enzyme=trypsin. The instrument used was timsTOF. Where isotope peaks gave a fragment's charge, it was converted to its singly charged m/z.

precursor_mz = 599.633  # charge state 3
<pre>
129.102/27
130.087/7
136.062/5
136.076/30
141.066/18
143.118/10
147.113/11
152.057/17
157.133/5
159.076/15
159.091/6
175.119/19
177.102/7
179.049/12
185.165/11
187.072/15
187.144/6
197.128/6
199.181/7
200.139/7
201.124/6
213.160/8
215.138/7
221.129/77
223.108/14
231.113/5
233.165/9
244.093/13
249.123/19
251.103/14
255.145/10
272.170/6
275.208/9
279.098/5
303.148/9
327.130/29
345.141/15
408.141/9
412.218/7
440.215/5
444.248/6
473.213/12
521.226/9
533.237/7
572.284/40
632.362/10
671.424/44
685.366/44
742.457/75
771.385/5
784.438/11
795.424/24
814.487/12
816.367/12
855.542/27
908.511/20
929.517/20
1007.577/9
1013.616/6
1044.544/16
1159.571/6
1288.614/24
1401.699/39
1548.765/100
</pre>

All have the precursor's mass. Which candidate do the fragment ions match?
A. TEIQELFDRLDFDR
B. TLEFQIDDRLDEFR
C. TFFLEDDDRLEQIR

C (TFFLEDDDRLEQIR). b and y ions that find a matching peak: 1 for A, 2 for B and 9 for C.

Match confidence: 0.99
Fragment matches: y12 1548.765; a2 221.129; y11 1401.699; y10 1288.614; y7 929.517; y1 175.119; b2 249.123; y8 1044.544; y6 814.487; y9 1159.571; b2-H2O 231.113